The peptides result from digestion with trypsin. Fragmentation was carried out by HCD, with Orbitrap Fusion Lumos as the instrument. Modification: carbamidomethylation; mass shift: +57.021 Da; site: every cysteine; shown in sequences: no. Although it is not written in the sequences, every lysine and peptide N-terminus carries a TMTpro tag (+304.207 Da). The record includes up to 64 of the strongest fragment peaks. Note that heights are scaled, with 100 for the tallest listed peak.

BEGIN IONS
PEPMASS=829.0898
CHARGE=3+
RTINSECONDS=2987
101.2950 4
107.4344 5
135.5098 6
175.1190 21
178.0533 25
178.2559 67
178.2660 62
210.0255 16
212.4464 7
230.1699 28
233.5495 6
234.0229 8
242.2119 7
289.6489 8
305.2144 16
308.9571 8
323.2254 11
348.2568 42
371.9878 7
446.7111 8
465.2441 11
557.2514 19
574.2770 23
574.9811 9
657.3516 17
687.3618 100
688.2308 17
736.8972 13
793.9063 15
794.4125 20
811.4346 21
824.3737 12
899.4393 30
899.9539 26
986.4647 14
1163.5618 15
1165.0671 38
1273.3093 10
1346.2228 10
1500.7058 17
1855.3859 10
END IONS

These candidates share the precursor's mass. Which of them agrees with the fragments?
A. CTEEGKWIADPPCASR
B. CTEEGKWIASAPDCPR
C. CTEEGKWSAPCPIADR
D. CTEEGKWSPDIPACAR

(D)
For the b and y ions, the match counts are 6 for A, 5 for B, 7 for C and 10 for D.

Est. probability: 99%
Peak assignments:
  175.1190 y1
  305.2144 whole tag
  465.2441 b1
  557.2514 y5-NH3
  574.2770 y5
  657.3516 b6(2+)
  687.3618 y6
  793.9063 b8(2+)
  794.4125 y11-NH3(2+)
  824.3737 b4
  899.4393 y8
  899.9539 b10(2+)
  986.4647 y9